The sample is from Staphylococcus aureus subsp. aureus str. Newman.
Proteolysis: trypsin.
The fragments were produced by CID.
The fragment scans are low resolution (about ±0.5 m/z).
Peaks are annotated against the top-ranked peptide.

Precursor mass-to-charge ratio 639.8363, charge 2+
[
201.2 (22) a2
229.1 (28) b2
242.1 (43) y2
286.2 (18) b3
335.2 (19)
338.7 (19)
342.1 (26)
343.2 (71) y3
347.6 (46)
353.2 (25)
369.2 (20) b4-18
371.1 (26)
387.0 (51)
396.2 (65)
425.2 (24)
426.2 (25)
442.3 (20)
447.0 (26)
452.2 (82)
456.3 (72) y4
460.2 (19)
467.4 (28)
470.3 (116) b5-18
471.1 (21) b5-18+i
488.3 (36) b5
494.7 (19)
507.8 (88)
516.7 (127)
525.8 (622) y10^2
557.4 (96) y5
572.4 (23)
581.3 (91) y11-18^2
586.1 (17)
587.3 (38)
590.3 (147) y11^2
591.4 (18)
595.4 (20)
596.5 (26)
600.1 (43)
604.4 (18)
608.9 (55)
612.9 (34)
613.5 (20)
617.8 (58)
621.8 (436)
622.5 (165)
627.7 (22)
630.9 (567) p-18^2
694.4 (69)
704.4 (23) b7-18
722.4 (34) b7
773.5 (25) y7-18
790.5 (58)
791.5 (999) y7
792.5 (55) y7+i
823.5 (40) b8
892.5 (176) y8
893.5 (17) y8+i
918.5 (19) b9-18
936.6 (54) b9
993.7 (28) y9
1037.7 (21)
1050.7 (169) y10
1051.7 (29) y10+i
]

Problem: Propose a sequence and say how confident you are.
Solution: VEGTTPHTITGR(+10.01) (0.99)

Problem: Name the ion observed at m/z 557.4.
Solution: m/z 557.4 is labelled y5, which refers to the last 5 residues (TITGR), charge 1+.